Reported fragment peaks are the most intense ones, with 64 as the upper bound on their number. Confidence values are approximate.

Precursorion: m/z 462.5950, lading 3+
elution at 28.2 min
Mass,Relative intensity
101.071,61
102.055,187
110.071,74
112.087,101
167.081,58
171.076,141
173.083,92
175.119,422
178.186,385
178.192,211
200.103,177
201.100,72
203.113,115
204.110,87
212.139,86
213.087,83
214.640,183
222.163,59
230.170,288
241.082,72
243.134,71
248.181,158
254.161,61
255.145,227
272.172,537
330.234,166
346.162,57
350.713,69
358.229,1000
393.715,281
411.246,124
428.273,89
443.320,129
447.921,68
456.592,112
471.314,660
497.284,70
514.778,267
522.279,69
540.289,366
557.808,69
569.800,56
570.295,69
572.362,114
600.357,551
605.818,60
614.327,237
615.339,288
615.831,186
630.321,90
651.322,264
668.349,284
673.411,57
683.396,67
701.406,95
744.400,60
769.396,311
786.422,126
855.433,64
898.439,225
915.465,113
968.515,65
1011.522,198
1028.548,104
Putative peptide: [+229.1629]-QIETQERPR, 99%
PTMs: a TMT 6/10/11-plex tag on the N-terminus; Formula: C55[13C]4H101N18[15N]O19; Calculated monoisotopic mass: 1384.7626 Da; Intensity explained: 68%; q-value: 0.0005; Order not shown by the fragments: Q5-E6
Explained peaks: 101.07 (imm. Q); 102.06 (imm. E); 112.09 (imm. R-NH3); 175.12 (y1); 214.64 (y3++); 230.17 (intact tag); 243.13 (internal IE); 254.16 (y2-H2O); 255.15 (y2-NH3); 272.17 (y2); 330.23 (a1); 358.23 (b1); 393.72 (y6++); 411.25 (y3-NH3); 428.27 (y3); 443.32 (a2); 456.59 (precursor-H2O+++); 471.31 (b2); 514.78 (y8++); 540.29 (y4-NH3); 557.81 (b7++); 572.36 (a3); 600.36 (b3); 668.35 (y5-NH3); 673.41 (a4); 683.40 (b4-H2O); 701.41 (b4); 769.40 (y6-NH3); 786.42 (y6); 898.44 (y7-NH3); 915.47 (y7); 1011.52 (y8-NH3); 1028.55 (y8)

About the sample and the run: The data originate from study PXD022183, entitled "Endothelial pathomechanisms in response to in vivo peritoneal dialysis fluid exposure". Sample species: Homo sapiens. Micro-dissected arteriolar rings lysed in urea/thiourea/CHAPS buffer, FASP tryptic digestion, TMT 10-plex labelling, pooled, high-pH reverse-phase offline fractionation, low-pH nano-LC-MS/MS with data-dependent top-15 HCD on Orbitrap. Proteolysis: trypsin. The spectra come from Q Exactive, and fragmentation was by HCD.